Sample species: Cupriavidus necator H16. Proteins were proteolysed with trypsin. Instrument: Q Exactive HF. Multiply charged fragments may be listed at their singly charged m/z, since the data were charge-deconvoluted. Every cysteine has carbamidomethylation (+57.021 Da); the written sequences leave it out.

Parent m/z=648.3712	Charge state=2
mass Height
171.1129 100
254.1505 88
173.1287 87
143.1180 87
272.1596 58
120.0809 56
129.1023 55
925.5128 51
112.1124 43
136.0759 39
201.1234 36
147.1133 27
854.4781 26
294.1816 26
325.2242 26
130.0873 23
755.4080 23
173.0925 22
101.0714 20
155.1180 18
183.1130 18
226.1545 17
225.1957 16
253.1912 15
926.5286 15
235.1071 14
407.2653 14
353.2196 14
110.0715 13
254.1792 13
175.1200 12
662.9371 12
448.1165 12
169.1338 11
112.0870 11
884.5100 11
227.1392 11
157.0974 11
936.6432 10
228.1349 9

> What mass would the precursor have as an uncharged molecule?
In daltons, 1294.728, from (m/z − 1.00728) × 2.

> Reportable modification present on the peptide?
Negative.

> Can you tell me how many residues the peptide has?
The peptide has 12 residues.

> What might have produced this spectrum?
VATVAVNSFLFK (firm, 99%)

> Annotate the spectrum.
y1 at 147.1133; y2 at 294.1816; y3 at 407.2653; y6 at 755.4080; y7 at 854.4781; y8 at 925.5128; b2 at 171.1129; b3 at 272.1596; y1-H2O at 129.1023; y1-NH3 at 130.0873; b3-H2O at 254.1505; b4-H2O at 353.2196; a2 at 143.1180; internal AT at 173.0925; internal TV-CO at 173.1287; internal TV-H2O at 183.1130; internal TV at 201.1234; internal SF at 235.1071; imm(F) at 120.0809

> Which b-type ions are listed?
b2 and b3.

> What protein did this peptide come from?
Acyl-CoA thioesterase (E6A55_02350, A0AAE6DES9), residues 58 to 69 (not unique: other genes encoding it, 1).